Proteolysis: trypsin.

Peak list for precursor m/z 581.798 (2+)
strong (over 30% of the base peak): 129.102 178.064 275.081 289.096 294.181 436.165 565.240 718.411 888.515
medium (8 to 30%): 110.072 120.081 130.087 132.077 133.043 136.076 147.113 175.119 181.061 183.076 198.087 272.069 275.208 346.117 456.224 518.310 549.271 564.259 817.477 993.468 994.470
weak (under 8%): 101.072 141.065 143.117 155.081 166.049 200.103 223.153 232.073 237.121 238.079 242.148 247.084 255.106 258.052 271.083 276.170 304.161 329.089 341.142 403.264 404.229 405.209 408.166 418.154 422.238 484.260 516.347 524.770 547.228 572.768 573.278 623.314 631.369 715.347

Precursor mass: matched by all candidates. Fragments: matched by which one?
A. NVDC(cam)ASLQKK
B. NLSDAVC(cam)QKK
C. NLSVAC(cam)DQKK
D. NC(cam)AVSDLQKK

The answer is NC(cam)AVSDLQKK, option D. Count of matched b and y ions: 5 for A, 4 for B, 4 for C and 11 for D.

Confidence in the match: almost certain
Matched peaks:
ion	m/z
y1	147.113
y2	275.208
y3	403.264
y4	516.347
y5	631.369
y6	718.411
y7	817.477
y8	888.515
y9^2	524.770
b2	275.081
b3	346.117
y1-18	129.102
y1-17	130.087
b2-17	258.052
b3-17	329.089
a2	247.084
p-17^2	573.278
immonium Q	101.072
immonium C(cam)	133.043